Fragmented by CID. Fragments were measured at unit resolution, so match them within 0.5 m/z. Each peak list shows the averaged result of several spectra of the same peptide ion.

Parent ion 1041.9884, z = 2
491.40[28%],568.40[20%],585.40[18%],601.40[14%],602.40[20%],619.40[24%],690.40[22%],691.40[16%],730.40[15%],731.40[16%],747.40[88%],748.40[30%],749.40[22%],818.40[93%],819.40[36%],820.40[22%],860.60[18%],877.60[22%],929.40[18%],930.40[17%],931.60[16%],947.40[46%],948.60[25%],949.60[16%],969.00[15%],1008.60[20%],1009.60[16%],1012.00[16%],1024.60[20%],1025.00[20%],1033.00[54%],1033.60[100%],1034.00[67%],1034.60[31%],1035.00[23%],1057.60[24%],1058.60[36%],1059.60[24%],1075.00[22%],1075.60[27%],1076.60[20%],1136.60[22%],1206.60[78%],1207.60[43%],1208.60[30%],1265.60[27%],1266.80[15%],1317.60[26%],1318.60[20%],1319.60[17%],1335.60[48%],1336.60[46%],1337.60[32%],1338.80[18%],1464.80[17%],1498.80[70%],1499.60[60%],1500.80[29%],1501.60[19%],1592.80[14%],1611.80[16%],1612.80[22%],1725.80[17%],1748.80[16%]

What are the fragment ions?
491.40: y4, 619.40: y5, 690.40: y6, 747.40: y7, 818.40: y8, 947.40: y9, 1075.60: y10, 1206.60: y11, 1335.60: y12, 1498.80: y13, 1611.80: y14, 1725.80: y15, 585.40: b5, 748.40: b6, 877.60: b7, 1008.60: b8, 1136.60: b9, 1265.60: b10, 1464.80: b13, 1592.80: b14, 1748.80: b16, 601.40: y5-H2O, 929.40: y9-H2O, 1317.60: y12-H2O, 568.40: b5-NH3, 731.40: b6-NH3, 730.40: b6-H2O or y7-NH3, 1033.00: precursor-H2O(2+), 819.40: y8 iso1, 948.60: y9 iso1, 1009.60: b8 iso1, 1076.60: y10 iso1, 1207.60: y11 iso1

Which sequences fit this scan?
* KTQNIYEMQEAGAQGVC[Carbamidomethyl]R | 0.99

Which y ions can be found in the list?
y4, y5, y6, y7, y8, y9, y10, y11, y12, y13, y14 and y15.